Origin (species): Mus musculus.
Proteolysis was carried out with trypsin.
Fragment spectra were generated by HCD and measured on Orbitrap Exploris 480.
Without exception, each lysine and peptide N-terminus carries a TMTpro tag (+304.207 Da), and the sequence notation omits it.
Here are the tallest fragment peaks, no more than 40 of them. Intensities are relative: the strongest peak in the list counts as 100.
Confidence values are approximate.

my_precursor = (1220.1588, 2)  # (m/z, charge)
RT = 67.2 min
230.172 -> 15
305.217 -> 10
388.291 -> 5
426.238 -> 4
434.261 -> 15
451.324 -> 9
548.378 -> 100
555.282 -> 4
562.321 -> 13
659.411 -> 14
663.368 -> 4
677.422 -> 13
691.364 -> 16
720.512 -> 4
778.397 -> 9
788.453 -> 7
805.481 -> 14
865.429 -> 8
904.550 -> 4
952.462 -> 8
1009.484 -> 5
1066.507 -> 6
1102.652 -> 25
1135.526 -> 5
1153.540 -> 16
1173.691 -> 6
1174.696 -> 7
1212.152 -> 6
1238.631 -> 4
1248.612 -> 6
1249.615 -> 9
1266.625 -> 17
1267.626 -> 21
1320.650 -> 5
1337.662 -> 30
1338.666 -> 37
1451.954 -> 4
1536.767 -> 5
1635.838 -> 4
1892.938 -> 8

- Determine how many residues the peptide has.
  The peptide has 18 residues.

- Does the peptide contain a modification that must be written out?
  No, none.

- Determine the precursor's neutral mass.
  That works out to 2438.303 Da: (m/z − 1.00728) × 2.

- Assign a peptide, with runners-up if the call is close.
  EQESSSGGSLAPTVQEPK [confident]

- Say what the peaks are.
  cleaved tag (305.217) | internal PTVQ (426.238) | b_1 (434.261) | y_1 (451.324) | y_2 (548.378) | internal PTVQE (555.282) | b_2 (562.321) | y_3-H2O (659.411) | a_3 (663.368) | y_3 (677.422) | b_3 (691.364) | b_4 (778.397) | y_4-NH3 (788.453) | y_4 (805.481) | b_5 (865.429) | y_5 (904.550) | b_6 (952.462) | b_7 (1009.484) | b_8 (1066.507) | y_7 (1102.652) | b_9-H2O (1135.526) | b_9 (1153.540) | y_8 (1173.691) | y_8+i (1174.696) | a_10 (1238.631) | b_10-H2O (1248.612) | b_10 (1266.625) | b_10+i (1267.626) | b_11 (1337.662) | b_11+i (1338.666)